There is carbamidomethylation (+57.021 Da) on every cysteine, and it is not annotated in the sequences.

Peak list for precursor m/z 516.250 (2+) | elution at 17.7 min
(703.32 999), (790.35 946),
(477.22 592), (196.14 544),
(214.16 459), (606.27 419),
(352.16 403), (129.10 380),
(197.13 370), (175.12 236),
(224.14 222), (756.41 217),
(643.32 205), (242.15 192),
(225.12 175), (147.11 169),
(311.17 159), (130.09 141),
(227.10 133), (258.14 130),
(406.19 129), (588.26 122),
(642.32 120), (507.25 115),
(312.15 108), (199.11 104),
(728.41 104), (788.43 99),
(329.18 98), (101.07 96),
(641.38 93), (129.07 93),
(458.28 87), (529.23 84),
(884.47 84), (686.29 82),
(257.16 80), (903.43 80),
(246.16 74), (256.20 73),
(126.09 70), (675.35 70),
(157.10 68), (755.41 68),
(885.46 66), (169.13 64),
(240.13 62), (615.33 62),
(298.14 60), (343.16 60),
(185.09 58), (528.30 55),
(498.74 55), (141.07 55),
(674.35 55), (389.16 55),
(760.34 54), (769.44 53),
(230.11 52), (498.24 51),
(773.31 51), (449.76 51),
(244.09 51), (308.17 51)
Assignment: QLSPEACAR
Conf.: confident
PTMs: only the fixed ones; Observed mass: 1030.485 Da
Assignments: 175.12 is y1 | 246.16 is y2 | 406.19 is y3 | 477.22 is y4 | 606.27 is y5 | 703.32 is y6 | 352.16 is y6++ | 790.35 is y7 | 903.43 is y8 | 242.15 is b2 | 329.18 is b3 | 389.16 is y3-NH3 | 588.26 is y5-H2O | 686.29 is y6-NH3 | 343.16 is y6-H2O++ | 224.14 is b2-H2O | 225.12 is b2-NH3 | 311.17 is b3-H2O | 312.15 is b3-NH3 | 101.07 is a1 | 214.16 is a2 | 507.25 is parent-H2O++ | 157.10 is int. SP-CO | 185.09 is int. SP | 199.11 is int. PE-CO | 227.10 is int. PE | 298.14 is int. PEA

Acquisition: Conditions of this sample: run type: standard. Fragmentation: HCD. These are synthetic peptides, not a digest.